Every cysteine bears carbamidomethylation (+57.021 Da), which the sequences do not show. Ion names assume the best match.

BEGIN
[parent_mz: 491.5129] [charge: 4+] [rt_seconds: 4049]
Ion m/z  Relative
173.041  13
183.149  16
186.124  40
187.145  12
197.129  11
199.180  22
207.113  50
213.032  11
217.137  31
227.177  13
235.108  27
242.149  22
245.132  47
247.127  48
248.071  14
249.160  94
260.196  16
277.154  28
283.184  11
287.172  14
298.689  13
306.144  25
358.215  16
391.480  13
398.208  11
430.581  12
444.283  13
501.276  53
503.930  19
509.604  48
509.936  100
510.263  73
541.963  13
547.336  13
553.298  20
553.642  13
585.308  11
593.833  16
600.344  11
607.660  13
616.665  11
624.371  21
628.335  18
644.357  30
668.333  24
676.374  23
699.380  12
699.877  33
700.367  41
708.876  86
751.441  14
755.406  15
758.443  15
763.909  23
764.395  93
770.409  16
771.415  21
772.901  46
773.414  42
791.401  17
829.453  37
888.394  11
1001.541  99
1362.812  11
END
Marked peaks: 547.336: y4 | 676.374: y5 +E | 791.401: y6 +D | 1001.541: y8 +PL | 501.276: y8 2+ | 593.833: y10 2+ +GK | 644.357: y11 2+ +T | 708.876: y12 2+ +E | 772.901: y13 2+ +Q | 829.453: y14 2+ +L | 553.298: y14 3+ | 607.660: y15 3+ +Y | 306.144: b3 +AAY | 699.877: y12-H2O 2+ | 700.367: y12-NH3 2+ | 763.909: y13-H2O 2+ | 764.395: y13-NH3 2+ | 287.172: internal TGK
Interpretation: AAYLQETGKPLDEMLRK - 99%
Modifications: none
Calculated monoisotopic mass: 1962.0244 Da
Precursor mass error: -1.0 ppm
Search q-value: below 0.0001
Observed mass: 1962.022 Da

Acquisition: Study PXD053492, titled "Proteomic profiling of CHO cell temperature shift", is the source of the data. Organism(s): Cricetulus griseus. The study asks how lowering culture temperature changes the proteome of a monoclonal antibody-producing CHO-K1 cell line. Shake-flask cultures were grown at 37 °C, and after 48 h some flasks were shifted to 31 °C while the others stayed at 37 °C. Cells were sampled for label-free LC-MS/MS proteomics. The sample: strain: CHO-K1 (monoclonal antibody producing); material: cells; medium: SFM-II; treatment: 37 °C (no shift). Digestion protease: trypsin. Note that the data were acquired on Orbitrap Eclipse with HCD fragmentation.